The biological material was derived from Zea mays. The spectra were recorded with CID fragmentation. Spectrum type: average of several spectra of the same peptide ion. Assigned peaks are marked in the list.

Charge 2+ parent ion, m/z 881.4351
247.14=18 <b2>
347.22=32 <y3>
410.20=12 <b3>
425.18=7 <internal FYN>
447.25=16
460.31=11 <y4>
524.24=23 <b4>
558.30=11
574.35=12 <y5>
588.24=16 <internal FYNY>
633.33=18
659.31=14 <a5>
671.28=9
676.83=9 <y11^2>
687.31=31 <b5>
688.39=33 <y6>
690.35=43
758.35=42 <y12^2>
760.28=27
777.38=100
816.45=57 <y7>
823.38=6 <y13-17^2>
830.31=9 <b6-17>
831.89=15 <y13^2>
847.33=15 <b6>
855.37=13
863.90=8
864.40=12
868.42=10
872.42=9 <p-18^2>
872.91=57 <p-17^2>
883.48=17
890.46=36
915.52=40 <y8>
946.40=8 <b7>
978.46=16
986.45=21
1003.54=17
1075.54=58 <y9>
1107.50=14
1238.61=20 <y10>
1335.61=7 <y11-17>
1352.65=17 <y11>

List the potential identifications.
VFYNYC(cam)VQNNISLK
Chance of being right: 0.99

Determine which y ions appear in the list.
y3, y4, y5, y6, y7, y8, y9, y10, y11, y12 and y13.

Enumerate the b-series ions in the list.
b2, b3, b4, b5, b6 and b7.